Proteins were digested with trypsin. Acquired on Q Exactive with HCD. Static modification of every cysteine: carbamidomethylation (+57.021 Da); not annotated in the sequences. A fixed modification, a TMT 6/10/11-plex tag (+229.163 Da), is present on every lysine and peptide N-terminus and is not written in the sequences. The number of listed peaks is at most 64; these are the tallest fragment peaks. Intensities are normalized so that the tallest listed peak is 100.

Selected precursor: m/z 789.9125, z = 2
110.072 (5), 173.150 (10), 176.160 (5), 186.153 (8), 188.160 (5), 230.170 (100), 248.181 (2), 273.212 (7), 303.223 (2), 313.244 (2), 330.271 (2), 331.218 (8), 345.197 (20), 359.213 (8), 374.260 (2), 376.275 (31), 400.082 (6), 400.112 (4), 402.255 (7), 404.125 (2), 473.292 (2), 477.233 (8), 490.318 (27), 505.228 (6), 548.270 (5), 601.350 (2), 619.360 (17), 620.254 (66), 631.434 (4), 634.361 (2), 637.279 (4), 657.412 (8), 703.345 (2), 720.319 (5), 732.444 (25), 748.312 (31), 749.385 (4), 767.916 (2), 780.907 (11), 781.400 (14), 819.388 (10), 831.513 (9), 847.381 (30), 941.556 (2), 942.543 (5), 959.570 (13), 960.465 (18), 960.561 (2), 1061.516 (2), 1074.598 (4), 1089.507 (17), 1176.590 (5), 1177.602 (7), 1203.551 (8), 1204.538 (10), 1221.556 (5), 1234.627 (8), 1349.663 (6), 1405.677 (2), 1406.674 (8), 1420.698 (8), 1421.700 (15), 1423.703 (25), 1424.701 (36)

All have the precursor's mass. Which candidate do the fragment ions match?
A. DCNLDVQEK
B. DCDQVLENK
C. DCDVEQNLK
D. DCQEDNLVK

Candidate B. The counts of b and y ions that match are 9 for A, 16 for B, 8 for C and 6 for D.

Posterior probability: 99%
Peak assignments: 230.170 is intact tag, 620.254 is b3, 748.312 is b4, 376.275 is y1, 847.381 is b5, 490.318 is y2, 732.444 is y4, 345.197 is b1, 960.465 is b6, 619.360 is y3, 1089.507 is b7, 781.400 is precursor-NH3++, 959.570 is y6, 780.907 is precursor-H2O++, 819.388 is a5, 831.513 is y5, 1203.551 is b8, 477.233 is a2, 1234.627 is y8, 505.228 is b2, 720.319 is a4, 942.543 is y6-NH3, 1074.598 is y7, 601.350 is y3-H2O, 473.292 is y2-NH3, 404.125 is CDQ internal, 941.556 is y6-H2O, 1061.516 is a7